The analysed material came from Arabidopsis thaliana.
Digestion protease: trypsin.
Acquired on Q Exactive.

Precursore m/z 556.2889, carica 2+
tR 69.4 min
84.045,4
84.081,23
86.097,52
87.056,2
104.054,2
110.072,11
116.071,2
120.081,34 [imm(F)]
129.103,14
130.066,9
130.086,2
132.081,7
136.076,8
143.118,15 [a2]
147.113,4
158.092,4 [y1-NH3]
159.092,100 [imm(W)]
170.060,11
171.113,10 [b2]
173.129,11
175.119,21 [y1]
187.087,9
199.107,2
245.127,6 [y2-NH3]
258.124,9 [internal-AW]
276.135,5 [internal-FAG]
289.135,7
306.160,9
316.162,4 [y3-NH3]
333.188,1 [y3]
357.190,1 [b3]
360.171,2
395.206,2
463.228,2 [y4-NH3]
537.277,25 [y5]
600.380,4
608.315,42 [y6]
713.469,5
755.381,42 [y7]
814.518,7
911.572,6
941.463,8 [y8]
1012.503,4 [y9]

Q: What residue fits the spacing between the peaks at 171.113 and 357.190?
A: With a residue mass of 186.079, tryptophan (W) matches the gap of 186.077.

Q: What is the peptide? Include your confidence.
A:
1. VAWFAGFASR	99%
Probable second peptide in the scan: SLPTLLNVVR (2+, m/z 556.34): y5 at 600.380 | y6 at 713.469 | y7 at 814.518 | y8 at 911.572